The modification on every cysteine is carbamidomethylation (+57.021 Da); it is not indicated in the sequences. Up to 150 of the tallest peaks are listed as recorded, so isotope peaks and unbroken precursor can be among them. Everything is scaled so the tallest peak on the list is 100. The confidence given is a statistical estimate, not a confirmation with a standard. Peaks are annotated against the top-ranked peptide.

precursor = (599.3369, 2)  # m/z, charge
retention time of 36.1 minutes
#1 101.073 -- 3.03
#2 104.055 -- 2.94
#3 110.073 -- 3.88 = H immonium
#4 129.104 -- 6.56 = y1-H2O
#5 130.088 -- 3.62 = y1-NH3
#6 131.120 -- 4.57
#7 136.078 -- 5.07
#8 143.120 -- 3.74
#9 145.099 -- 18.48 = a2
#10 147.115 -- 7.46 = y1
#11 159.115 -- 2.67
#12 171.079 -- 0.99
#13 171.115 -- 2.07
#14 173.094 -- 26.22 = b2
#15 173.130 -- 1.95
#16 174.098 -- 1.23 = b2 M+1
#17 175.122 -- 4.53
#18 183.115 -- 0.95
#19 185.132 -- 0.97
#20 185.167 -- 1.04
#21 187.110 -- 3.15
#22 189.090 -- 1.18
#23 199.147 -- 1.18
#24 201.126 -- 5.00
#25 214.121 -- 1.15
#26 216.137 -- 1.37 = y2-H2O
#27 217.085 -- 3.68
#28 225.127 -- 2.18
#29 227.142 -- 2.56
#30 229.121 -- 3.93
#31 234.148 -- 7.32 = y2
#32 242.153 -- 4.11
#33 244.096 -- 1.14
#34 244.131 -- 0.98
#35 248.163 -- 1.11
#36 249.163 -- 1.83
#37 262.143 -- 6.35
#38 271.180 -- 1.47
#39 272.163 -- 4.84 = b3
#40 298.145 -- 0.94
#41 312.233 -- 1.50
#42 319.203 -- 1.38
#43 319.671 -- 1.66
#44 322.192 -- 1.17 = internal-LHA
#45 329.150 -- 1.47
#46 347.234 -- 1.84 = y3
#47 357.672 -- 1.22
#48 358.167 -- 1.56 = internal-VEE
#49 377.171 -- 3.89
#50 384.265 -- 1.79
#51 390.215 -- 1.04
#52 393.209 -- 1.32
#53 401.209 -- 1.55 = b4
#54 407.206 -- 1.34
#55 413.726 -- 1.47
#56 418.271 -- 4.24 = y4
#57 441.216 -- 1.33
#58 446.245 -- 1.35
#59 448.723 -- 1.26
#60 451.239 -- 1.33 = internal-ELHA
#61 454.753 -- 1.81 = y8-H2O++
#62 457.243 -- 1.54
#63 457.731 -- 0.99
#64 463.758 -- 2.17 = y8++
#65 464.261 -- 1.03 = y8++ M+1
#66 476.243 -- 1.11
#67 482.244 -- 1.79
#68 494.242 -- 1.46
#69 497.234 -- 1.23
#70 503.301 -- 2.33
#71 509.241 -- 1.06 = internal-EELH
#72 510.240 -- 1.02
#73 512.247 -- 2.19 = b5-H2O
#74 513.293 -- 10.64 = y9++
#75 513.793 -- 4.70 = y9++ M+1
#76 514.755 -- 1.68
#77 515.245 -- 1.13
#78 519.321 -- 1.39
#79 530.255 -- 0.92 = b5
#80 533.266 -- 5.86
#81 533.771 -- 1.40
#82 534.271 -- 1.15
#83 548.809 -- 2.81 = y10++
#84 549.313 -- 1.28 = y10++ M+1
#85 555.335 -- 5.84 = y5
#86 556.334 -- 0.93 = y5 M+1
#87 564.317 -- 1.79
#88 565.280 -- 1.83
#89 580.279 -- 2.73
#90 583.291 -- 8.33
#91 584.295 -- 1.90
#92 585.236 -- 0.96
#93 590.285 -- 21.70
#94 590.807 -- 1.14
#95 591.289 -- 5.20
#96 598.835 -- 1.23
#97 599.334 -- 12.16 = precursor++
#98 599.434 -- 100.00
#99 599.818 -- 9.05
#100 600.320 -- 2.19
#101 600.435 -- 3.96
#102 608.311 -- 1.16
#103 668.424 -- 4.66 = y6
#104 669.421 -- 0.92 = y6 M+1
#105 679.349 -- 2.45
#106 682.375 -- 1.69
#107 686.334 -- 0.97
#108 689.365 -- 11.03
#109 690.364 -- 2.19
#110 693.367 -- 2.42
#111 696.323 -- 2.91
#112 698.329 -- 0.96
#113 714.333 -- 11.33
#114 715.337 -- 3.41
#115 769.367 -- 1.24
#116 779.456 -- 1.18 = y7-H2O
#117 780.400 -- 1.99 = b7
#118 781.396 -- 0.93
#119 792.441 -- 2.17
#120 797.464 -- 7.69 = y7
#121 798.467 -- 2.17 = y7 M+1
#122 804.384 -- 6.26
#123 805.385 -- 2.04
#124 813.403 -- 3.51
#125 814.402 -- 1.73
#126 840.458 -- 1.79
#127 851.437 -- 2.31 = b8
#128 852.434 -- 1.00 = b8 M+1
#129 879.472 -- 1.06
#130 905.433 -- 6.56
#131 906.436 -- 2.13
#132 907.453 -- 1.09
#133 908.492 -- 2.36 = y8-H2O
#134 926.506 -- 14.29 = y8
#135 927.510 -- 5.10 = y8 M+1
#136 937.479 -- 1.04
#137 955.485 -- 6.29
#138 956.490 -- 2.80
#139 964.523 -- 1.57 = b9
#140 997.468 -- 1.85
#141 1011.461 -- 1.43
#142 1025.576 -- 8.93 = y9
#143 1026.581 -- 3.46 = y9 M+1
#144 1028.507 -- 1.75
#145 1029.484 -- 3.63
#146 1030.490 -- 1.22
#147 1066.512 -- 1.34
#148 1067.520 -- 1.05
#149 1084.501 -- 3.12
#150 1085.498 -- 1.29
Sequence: TAVEELHAISK
Confidence: 0.99
Modifications: none
Theoretical neutral mass: 1196.6401 Da
Backbone bonds with an ion: 10 of 10
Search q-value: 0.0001
Measured neutral mass: 1196.659 Da

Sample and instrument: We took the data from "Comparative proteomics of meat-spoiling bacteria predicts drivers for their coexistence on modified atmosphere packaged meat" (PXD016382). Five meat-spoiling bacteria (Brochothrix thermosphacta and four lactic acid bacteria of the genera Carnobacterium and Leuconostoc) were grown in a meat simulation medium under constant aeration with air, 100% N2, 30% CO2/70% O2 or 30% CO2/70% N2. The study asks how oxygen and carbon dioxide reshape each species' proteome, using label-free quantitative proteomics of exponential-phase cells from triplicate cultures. The peptides result from digestion with trypsin. The measurements used Q Exactive HF-X as the mass spectrometer and HCD for fragmentation.